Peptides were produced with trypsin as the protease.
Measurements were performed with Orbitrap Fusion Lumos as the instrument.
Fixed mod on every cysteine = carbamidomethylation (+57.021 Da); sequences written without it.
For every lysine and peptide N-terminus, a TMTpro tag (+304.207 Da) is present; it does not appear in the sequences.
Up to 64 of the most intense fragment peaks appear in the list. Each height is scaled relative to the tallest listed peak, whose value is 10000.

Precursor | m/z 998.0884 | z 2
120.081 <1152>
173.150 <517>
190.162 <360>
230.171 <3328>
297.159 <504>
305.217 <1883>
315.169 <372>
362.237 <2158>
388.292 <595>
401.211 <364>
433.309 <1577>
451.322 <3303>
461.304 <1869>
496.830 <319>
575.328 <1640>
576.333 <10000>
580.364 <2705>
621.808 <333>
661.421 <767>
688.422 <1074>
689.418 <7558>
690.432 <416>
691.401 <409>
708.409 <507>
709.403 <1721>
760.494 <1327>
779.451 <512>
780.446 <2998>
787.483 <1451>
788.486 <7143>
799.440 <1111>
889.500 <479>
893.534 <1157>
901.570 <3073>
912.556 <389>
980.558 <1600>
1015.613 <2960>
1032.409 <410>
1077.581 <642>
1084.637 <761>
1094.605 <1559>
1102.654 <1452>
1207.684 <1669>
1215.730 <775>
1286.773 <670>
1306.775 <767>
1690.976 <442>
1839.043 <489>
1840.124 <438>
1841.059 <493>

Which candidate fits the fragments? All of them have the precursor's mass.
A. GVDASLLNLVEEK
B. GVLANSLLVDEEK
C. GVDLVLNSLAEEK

Option C: GVDLVLNSLAEEK. Matching b and y ions: 7 for A, 7 for B and 18 for C.

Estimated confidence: almost certain
Marked peaks: 576.33 -> b3, 689.42 -> b4, 788.49 -> b5, 451.32 -> y1, 901.57 -> b6, 780.45 -> y4, 1015.61 -> b7, 580.36 -> y2, 362.24 -> b1, 305.22 -> tag ion, 461.30 -> b2, 709.40 -> y3, 1207.68 -> y8, 980.56 -> y6, 433.31 -> a2, 1094.61 -> y7, 1102.65 -> b8, 760.49 -> a5, 893.53 -> y5, 1215.73 -> b9, 661.42 -> a4, 1084.64 -> b8-18, 1286.77 -> b10, 1077.58 -> y7-17, 297.16 -> int. LNS-18, 691.40 -> y3-18, 315.17 -> int. LNS